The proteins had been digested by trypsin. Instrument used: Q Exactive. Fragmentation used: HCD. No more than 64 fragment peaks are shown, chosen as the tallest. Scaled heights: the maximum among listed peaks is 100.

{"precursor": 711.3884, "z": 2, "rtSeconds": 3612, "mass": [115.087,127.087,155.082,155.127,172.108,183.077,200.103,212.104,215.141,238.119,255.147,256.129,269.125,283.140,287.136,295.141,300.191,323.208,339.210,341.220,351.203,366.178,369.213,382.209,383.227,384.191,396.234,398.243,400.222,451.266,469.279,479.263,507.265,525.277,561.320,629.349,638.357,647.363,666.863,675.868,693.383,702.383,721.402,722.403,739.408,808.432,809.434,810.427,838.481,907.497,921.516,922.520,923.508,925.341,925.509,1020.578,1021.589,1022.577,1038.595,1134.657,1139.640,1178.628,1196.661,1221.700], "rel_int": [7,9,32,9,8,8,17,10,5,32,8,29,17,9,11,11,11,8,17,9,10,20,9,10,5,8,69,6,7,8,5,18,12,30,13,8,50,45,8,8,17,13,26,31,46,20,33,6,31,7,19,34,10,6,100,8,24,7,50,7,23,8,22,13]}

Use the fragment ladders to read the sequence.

Precursor record: m/z 711.3884 | charge 2+ | neutral mass 1420.762 Da.

Start at 19.018 (water plus a proton) and follow the y series from the C-terminus:
y1 155.127: +136.109 = K(+8.01)
y3 339.210: +184.083 = a gap consistent with P + S
y4 396.234: +57.024 = G
y5 525.277: +129.043 = E
y6 638.357: +113.080 = L/I
y7 739.408: +101.051 = T
y8 838.481: +99.073 = V
y9 925.509: +87.028 = S
y10 1038.595: +113.086 = L/I
y11 1139.640: +101.045 = T
y12 1196.661: +57.021 = G
Last y -> MH+ (whole peptide): 225.11 = a gap consistent with P + Q

b series, read from the N-terminus, starting from a proton (1.007):
b ion 283.140: +282.133 = a stretch of undetermined residues
b ion 384.191: +101.051 = T

So far the sequence reads [225.11]GTLSVTLEG[184.083]K[+8.0142], with masses in place of the unread parts. L is written for L/I.

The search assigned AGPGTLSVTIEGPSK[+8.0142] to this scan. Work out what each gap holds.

Gap 225.11 -> AGP (225.111)
Gap 184.083 -> PS (184.085)
Whole peptide: calculated 1420.765 Da, measured 1420.762.

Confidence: high
Annotated peaks:
* 127.087 = internal-GP-CO
* 155.082 = internal-GP
* 155.127 = y1
* 212.104 = internal-GPG
* 215.141 = internal-TL
* 238.119 = internal-PGT-H2O
* 255.147 = a4
* 256.129 = internal-PGT
* 283.140 = b4
* 300.191 = internal-LSV
* 339.210 = y3
* 366.178 = b5-H2O
* 369.213 = internal-PGTL
* 384.191 = b5
* 396.234 = y4
* 479.263 = b6-H2O
* 507.265 = y5-H2O
* 525.277 = y5
* 561.320 = y11-H2O++
* 638.357 = y6
* 647.363 = y13++
* 666.863 = y14-H2O++
* 675.868 = y14++
* 702.383 = precursor-H2O++
* 721.402 = y7-H2O
* 739.408 = y7
* 838.481 = y8
* 907.497 = y9-H2O
* 925.509 = y9
* 1020.578 = y10-H2O
* 1038.595 = y10
* 1139.640 = y11
* 1196.661 = y12